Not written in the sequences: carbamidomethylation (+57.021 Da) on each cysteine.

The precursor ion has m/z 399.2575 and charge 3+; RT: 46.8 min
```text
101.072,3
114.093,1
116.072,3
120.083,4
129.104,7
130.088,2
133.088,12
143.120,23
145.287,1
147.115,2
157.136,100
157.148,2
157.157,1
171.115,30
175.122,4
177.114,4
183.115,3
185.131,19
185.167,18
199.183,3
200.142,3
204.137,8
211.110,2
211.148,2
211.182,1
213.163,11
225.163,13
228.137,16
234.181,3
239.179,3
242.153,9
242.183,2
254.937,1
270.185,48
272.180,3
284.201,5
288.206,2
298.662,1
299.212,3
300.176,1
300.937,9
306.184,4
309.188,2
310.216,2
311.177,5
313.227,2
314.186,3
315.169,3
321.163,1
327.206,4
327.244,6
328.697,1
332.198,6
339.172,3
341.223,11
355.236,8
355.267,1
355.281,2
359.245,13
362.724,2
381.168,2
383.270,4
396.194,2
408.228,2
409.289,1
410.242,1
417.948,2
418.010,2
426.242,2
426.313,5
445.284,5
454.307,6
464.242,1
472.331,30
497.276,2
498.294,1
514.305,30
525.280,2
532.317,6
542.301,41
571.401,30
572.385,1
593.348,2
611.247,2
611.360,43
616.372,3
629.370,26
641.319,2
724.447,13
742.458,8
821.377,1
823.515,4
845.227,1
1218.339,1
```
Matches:
* AIGLVLPSLQGK, 0.99
PTMs: none
Elemental formula: C55H98N14O15
Monoisotopic mass: 1194.7336 Da
Mass error: +14.2 ppm
Bond coverage: 10 of 11
Protein match: Glyceraldehyde-3-phosphate dehydrogenase (gap, A0A2R7ZY66)
Taxon: Carnobacterium divergens
Annotated peaks: 147.115 [y1], 204.137 [y2], 332.198 [y3], 445.284 [y4], 532.317 [y5], 629.370 [y6], 742.458 [y7], 185.131 [b2], 242.153 [b3], 355.236 [b4], 454.307 [b5], 129.104 [y1-H2O], 130.088 [y1-NH3], 314.186 [y3-H2O], 315.169 [y3-NH3], 514.305 [y5-H2O], 611.360 [y6-H2O], 306.184 [y6-H2O^2], 724.447 [y7-H2O], 362.724 [y7-H2O^2], 823.515 [y8-H2O], 157.136 [a2], 327.244 [a4], 426.313 [a5], 143.120 [int(IG-CO)], 171.115 [int(IG)], 185.167 [int(LV-CO)], 211.148 [int(LP)], 213.163 [int(LV)], 270.185 [int(GLV)], 284.201 [int(IGL)], 310.216 [int(VLP)], 383.270 [int(IGLV)], 426.242 [int(PSLQ)], 101.072 [Imm-Q]

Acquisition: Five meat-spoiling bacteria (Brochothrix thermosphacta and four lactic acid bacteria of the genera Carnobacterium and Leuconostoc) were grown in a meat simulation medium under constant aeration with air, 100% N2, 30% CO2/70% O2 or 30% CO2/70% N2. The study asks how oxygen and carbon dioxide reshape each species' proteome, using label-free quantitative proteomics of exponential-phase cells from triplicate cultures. Proteins were digested with trypsin. The instrument was Q Exactive HF-X, and the fragmentation method was HCD.